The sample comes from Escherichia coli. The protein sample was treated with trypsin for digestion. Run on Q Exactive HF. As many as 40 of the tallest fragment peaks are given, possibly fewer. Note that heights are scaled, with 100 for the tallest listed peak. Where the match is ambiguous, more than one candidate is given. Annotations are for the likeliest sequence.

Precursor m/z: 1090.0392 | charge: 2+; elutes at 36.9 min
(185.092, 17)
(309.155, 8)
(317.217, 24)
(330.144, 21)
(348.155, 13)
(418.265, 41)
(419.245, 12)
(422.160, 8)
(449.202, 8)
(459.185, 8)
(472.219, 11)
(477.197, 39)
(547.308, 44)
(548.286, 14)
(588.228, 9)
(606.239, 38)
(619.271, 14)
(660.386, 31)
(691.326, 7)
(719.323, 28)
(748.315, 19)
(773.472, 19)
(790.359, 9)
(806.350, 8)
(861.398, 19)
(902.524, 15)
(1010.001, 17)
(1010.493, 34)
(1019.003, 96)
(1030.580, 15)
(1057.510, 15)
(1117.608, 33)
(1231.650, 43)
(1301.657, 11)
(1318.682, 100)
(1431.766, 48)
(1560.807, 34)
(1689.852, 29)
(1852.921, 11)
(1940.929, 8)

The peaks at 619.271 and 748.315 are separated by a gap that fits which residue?
They sit 129.044 apart, and that matches glutamate (E) (residue mass 129.043).

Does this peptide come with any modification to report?
No, there is none to report.

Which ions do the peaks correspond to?
185.092 int. PS
309.155 b4-18
317.217 y3
330.144 int. PSY-18
348.155 int. PSY
418.265 y4
459.185 int. NSQE
472.219 b5-18
477.197 int. PSYE
547.308 y5
606.239 int. PSYEE
619.271 b6
660.386 y6
719.323 int. PSYEEL
748.315 b7
773.472 y7
861.398 b8
902.524 y8
1010.001 y18-18^2
1010.493 y18-17^2
1019.003 y18^2
1030.580 y9
1117.608 y10
1231.650 y11
1301.657 y12-17
1318.682 y12
1431.766 y13
1560.807 y14
1689.852 y15
1852.921 y16

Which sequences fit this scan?
AAPSYEELSNSQELLETGIK, probability 99%

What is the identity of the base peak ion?
Peak at m/z 1318.682, assigned y12: the last 12 residues (SNSQELLETGIK), charge 1+.

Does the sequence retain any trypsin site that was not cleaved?
There are none.

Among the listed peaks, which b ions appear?
b6, b7 and b8.